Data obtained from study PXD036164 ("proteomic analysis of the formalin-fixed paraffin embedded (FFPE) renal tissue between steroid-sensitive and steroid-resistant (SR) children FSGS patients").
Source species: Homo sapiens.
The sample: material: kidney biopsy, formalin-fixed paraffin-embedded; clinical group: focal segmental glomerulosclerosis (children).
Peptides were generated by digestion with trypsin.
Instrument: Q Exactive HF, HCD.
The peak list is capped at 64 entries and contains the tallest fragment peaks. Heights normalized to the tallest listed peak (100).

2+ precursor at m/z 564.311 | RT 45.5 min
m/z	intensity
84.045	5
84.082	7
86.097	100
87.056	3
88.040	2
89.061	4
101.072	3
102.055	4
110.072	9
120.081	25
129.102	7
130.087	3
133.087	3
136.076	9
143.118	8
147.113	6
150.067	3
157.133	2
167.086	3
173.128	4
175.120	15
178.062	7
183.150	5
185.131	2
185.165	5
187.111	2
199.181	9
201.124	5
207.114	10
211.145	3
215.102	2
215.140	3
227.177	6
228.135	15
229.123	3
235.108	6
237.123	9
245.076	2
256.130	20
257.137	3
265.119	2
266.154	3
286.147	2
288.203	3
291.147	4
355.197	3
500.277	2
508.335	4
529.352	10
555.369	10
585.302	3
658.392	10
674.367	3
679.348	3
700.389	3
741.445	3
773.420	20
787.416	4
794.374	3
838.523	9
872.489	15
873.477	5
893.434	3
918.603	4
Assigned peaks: 175.12 = y1; 288.20 = y2; 529.35 = y5; 658.39 = y6; 773.42 = y7; 872.49 = y8; 256.13 = b3; 355.20 = b4; 228.14 = a3; 157.13 = internal-AL-CO; 185.13 = internal-AL; 199.18 = internal-LL-CO; 215.10 = internal-VD; 227.18 = internal-LL; 245.08 = internal-DE; 84.05 = immonium E-H2O; 86.10 = immonium L/I; 88.04 = immonium D; 102.06 = immonium E
Best candidate: [Formyl]-GGIVDEGALLR (80%); or anything else (20%)